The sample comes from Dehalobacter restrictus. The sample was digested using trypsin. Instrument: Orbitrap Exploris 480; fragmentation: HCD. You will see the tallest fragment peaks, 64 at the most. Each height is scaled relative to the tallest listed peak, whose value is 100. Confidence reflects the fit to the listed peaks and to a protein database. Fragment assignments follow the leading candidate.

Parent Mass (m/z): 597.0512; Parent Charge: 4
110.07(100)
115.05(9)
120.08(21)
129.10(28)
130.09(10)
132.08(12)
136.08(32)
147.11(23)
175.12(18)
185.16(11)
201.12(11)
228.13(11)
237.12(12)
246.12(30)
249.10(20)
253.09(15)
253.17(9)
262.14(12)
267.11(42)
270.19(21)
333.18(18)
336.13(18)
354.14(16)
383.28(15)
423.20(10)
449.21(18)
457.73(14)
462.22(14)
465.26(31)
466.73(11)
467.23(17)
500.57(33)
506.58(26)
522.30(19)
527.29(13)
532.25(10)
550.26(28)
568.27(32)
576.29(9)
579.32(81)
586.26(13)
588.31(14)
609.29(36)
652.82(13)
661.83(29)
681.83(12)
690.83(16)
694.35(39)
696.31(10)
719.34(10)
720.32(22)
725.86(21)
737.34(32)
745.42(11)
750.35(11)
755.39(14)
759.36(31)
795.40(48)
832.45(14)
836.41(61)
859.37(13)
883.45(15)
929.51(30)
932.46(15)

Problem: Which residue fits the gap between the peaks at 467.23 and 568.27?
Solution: The distance between the peaks is 101.04, which fits the residue mass of threonine (T), 101.05.

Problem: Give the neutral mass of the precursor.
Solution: 2384.176 Da [(m/z − 1.00728) × 4].

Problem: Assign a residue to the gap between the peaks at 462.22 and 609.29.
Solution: Taking the difference yields 147.07, in agreement with phenylalanine (F), residue mass 147.07.

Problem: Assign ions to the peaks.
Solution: 147.11 y1 +K | 262.14 y2 +D | 333.18 y3 +A | 462.22 y4 +E | 609.29 y5 +F | 737.34 y6 +Q | 836.41 y7 +V | 267.11 b2 +EH | 354.14 b3 +S | 467.23 b4 +I | 568.27 b5 +T | 588.31 b11(2+) | 661.83 b12(2+) +M(ox) | 725.86 b13(2+) +Q | 129.10 y1-H2O | 130.09 y1-NH3 | 719.34 y6-H2O | 720.32 y6-NH3 | 249.10 b2-H2O | 336.13 b3-H2O | 449.21 b4-H2O | 550.26 b5-H2O | 652.82 b12-H2O(2+) | 201.12 int(SI) | 228.13 int(QV) | 110.07 H immonium | 120.08 F immonium

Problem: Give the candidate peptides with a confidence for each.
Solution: EHSITPVSRPAM(ox)QVVQFEADK
Certainty: high
Looks chimeric with: SWHDGLYHTGDLAYR (3+, m/z 597.61): 175.12 y1 | 522.30 y4 | 694.35 y6 | 696.31 b6 | 795.40 y7 | 859.37 b7 | 932.46 y8